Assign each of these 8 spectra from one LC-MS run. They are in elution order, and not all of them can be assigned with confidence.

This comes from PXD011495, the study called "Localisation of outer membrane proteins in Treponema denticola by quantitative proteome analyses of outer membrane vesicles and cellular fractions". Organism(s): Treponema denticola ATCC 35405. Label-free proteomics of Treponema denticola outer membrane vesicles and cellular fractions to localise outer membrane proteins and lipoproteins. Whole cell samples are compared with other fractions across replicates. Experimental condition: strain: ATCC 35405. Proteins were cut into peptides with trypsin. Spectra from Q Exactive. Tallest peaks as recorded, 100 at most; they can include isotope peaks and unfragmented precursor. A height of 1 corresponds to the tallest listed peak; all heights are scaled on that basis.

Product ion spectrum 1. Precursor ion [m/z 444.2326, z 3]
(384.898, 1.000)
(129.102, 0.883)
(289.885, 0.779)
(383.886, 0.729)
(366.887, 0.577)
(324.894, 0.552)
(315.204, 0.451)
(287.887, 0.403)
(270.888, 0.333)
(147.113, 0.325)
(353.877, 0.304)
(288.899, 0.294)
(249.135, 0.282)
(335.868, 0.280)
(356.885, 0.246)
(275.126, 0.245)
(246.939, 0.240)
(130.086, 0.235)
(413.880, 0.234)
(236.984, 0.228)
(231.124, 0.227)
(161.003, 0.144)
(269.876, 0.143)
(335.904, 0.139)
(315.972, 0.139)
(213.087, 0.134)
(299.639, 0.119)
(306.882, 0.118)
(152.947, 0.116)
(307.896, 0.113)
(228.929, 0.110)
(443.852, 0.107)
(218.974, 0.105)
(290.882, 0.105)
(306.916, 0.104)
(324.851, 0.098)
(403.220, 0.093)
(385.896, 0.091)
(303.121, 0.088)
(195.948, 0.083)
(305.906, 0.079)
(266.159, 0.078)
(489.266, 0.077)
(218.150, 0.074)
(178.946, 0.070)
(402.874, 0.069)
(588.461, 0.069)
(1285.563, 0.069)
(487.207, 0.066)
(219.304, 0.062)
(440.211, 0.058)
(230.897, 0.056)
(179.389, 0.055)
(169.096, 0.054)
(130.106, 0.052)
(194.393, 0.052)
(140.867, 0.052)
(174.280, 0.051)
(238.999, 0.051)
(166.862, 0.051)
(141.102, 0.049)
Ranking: {"KHHPDVQSSPAK": 0.80}
Marked peaks:
129.102	y1-H2O
315.204	y3
147.113	y1
249.135	b2-NH3
130.086	y1-NH3
299.639	b5-NH3++
403.220	b3
266.159	b2
489.266	y5
218.150	y2
130.106	y1-H2O iso1

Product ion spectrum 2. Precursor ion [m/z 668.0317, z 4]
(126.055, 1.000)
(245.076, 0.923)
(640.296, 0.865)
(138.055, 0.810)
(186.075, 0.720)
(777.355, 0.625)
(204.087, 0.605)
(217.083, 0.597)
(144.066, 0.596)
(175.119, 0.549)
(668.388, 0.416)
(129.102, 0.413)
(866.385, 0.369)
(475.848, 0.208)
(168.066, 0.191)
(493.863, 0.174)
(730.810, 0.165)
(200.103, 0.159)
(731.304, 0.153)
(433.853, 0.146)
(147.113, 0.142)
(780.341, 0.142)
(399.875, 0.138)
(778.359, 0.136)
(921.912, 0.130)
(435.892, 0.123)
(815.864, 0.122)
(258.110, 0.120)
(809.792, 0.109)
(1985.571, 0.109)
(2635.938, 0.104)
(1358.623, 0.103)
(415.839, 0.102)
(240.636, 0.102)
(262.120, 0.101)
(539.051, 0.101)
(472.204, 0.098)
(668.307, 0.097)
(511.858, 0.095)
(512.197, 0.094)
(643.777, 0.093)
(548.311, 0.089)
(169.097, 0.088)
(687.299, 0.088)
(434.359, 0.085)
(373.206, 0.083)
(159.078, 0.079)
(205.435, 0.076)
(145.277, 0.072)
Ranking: none found

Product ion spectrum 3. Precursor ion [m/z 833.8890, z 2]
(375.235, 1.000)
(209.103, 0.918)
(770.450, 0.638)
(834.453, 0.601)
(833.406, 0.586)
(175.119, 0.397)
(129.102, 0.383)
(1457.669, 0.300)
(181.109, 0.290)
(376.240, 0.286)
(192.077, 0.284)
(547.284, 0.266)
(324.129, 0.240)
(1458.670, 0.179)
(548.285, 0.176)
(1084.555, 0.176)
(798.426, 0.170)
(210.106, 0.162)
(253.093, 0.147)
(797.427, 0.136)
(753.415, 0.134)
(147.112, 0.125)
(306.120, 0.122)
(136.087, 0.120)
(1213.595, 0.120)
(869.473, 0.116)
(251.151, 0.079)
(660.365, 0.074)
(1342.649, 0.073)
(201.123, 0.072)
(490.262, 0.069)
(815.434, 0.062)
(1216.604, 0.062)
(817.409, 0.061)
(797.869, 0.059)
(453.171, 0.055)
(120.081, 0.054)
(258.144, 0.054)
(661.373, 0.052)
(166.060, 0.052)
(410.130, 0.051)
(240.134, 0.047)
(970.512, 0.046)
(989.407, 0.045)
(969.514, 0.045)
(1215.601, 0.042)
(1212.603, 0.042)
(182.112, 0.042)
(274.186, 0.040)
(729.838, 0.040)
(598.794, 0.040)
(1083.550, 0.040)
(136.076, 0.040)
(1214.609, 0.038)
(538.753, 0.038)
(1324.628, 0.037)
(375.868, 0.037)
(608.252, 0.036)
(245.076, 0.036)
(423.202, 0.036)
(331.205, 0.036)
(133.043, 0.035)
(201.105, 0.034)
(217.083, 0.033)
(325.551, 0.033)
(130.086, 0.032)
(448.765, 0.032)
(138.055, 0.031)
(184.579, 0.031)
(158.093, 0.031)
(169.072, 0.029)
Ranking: unassigned

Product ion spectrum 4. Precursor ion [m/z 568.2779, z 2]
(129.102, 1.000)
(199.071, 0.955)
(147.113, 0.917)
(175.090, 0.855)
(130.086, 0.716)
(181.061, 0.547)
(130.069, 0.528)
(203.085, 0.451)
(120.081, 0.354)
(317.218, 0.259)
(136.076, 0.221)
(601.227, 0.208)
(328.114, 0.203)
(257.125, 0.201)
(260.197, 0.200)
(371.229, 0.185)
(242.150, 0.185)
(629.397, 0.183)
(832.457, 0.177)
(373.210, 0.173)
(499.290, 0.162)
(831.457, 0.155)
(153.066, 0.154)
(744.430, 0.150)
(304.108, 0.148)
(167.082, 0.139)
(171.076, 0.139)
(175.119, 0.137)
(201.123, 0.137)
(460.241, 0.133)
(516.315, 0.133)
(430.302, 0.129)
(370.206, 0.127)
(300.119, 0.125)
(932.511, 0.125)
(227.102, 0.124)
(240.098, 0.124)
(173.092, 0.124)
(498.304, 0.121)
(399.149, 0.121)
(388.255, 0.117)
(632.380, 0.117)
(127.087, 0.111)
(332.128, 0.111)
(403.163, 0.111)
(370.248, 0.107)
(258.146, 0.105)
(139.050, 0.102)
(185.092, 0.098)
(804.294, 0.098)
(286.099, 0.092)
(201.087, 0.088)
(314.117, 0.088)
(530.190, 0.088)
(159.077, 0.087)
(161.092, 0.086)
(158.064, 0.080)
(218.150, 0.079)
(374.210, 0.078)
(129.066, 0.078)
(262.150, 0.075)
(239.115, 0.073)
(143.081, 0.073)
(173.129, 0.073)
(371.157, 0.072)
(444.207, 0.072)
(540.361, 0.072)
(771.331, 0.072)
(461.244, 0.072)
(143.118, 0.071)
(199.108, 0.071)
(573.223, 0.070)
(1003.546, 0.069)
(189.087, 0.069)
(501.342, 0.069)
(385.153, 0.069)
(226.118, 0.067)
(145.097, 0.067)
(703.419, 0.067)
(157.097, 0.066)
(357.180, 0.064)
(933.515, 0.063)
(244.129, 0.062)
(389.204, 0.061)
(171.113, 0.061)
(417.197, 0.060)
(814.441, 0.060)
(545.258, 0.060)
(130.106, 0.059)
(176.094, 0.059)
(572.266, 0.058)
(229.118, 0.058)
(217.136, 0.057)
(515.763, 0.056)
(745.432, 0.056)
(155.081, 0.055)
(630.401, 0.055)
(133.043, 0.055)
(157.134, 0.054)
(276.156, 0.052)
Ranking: unknown

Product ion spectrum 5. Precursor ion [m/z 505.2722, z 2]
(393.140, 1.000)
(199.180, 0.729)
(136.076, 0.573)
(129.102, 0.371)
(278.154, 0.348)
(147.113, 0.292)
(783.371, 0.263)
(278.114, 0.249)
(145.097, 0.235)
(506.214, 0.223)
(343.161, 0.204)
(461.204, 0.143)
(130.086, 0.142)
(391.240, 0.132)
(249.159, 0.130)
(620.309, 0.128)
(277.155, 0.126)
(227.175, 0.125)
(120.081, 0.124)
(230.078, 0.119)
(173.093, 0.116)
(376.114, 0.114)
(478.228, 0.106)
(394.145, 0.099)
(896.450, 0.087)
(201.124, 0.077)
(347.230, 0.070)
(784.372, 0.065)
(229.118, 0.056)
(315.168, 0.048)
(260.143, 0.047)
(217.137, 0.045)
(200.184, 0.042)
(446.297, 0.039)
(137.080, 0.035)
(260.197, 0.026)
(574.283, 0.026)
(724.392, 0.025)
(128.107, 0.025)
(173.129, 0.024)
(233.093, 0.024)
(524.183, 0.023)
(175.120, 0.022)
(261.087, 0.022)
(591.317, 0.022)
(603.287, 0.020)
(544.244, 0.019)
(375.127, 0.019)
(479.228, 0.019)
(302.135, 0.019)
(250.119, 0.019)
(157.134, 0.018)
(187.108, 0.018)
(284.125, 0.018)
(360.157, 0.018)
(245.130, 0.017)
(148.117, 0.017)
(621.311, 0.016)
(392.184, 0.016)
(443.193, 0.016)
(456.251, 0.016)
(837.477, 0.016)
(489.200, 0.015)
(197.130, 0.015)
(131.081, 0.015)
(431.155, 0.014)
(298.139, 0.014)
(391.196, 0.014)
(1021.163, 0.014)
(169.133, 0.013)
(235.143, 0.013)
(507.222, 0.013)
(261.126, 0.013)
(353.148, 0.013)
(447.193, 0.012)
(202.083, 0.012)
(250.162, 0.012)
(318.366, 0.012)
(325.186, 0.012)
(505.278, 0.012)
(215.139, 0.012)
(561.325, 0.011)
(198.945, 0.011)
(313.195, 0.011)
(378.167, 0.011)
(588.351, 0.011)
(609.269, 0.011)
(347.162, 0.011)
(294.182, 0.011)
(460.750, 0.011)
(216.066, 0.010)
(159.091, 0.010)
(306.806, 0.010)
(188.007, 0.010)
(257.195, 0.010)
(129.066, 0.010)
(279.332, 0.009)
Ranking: {"ILYNDIMK": 0.95}
Formula: C46H76N10O13S
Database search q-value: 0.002
From protein: Histidine ammonia-lyase (hutH, Q73Q56)
Marked peaks:
393.140	internal YND
199.180	a2
136.076	immonium Y
129.102	y1-H2O
278.154	y2
147.113	y1
783.371	y6
278.114	internal YN
343.161	internal NDI
130.086	y1-NH3
391.240	y3
249.159	internal LY-CO
620.309	y5
277.155	internal LY
227.175	b2
230.078	internal ND
394.145	internal YND iso1
896.450	y7
201.124	internal DI-CO
784.372	y6 iso1
229.118	internal DI
260.143	y2-H2O
217.137	internal IM-CO
200.184	a2 iso1
137.080	immonium Y iso1
603.287	y5-NH3
250.119	internal YN-CO
360.157	internal DIM
245.130	internal IM
148.117	y1 iso1
621.311	y5 iso1
391.196	internal LYN
261.126	y2-NH3
202.083	internal ND-CO
250.162	internal LY-CO iso1

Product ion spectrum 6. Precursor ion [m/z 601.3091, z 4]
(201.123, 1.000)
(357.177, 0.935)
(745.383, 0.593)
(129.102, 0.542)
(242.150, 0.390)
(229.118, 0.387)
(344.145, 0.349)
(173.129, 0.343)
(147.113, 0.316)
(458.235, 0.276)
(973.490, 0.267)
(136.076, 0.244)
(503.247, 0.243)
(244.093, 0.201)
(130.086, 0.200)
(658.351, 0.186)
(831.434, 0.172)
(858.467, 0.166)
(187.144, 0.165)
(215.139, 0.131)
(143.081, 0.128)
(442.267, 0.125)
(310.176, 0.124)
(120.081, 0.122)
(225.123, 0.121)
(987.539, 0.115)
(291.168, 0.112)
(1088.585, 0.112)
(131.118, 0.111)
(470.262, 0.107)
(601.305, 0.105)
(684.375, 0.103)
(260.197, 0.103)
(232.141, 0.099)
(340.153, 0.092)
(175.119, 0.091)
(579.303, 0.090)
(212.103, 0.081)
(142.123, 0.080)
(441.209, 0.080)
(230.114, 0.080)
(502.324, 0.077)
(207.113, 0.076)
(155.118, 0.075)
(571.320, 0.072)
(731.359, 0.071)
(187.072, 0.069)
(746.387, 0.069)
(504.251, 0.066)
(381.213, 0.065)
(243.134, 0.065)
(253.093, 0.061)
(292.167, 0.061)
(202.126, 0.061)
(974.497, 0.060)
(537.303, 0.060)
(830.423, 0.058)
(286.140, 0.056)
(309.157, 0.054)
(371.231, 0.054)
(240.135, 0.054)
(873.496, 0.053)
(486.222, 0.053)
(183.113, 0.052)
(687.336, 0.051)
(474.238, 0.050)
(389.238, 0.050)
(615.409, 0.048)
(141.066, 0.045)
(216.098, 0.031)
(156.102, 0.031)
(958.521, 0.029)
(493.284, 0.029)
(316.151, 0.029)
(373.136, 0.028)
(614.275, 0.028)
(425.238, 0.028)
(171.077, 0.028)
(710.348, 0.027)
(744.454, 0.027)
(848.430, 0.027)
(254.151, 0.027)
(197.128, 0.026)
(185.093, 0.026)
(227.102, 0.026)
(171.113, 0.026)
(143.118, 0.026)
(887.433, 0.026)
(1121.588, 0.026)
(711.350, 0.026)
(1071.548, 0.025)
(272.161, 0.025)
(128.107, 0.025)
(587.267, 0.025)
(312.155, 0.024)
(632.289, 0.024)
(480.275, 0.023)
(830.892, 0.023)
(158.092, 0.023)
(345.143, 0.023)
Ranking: unknown

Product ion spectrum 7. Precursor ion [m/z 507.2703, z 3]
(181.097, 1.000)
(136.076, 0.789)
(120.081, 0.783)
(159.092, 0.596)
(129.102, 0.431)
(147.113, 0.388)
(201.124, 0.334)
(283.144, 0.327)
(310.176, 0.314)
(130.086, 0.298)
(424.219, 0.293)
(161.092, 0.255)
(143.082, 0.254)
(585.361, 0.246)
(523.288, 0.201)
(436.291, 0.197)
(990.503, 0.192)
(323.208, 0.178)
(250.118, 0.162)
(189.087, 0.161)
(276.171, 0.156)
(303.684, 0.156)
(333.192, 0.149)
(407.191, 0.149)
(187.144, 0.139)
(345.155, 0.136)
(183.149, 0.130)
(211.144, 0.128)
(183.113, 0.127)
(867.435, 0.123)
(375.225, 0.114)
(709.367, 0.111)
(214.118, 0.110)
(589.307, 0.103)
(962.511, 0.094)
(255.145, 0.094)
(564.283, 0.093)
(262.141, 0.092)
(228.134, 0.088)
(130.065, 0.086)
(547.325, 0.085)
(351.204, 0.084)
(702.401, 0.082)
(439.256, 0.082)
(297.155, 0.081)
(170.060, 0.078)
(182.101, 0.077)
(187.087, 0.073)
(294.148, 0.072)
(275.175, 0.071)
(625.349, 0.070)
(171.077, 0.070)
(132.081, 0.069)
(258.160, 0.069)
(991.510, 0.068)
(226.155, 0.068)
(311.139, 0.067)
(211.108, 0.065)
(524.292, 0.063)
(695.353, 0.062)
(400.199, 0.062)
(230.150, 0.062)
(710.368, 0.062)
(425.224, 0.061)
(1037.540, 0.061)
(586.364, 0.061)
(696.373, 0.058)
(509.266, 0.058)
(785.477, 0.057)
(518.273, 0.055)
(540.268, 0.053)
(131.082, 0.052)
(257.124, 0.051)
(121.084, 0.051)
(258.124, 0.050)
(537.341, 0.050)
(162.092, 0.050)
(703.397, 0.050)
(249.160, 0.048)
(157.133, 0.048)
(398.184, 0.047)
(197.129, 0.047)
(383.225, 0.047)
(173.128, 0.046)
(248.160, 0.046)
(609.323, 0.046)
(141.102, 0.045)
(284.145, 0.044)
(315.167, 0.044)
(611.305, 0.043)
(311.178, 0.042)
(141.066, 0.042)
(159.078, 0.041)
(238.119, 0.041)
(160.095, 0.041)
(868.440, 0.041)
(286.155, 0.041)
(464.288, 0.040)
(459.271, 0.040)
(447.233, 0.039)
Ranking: not identified

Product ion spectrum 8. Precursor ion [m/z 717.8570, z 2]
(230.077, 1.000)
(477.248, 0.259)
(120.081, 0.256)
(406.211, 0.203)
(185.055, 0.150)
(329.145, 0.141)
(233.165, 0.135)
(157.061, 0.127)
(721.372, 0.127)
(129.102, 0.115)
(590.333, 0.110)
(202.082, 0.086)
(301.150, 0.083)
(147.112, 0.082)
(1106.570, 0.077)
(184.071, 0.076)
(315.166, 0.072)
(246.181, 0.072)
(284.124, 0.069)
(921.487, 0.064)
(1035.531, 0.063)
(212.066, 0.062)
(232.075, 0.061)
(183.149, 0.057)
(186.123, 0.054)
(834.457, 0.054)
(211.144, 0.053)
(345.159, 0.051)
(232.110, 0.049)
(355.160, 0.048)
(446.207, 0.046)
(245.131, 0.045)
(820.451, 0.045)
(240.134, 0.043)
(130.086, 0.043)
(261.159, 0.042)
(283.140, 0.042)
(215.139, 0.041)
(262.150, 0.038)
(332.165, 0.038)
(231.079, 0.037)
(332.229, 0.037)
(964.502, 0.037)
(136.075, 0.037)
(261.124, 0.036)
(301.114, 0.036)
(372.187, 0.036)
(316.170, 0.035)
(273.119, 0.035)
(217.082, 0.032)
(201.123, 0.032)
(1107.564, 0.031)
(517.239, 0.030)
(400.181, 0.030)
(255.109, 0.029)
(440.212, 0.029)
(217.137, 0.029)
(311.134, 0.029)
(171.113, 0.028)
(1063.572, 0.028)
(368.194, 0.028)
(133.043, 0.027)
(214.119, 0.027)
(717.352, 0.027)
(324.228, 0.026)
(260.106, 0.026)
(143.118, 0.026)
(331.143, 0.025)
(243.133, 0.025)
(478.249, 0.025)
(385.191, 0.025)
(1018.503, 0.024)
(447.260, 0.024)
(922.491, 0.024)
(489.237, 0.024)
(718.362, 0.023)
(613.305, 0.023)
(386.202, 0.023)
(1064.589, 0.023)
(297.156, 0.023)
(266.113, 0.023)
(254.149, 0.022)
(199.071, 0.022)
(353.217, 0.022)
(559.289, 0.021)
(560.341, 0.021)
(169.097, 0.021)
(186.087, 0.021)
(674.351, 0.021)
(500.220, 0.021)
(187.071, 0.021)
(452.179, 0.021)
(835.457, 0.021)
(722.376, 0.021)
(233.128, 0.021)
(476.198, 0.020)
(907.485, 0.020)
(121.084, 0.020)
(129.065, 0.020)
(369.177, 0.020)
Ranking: unidentified